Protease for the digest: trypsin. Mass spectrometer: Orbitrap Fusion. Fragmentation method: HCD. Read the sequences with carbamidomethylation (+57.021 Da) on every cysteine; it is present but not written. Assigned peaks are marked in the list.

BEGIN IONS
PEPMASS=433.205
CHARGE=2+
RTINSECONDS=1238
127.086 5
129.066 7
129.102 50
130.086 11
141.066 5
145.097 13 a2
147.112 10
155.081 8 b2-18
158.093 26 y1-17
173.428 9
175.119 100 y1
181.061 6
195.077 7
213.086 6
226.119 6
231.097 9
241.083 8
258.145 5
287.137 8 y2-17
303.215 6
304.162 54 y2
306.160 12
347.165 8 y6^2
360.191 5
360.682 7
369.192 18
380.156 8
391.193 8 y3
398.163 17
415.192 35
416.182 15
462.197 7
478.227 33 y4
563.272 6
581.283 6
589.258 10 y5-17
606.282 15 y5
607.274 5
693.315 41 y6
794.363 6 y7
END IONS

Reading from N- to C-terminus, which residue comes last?
Arginine, written R.

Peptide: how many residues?
A total of 8 residues.

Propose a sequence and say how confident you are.
ATSQSSER [near certain]

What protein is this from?
StAR-related lipid transfer protein 7, mitochondrial (STARD7, Q9NQZ5), residues 349 to 356.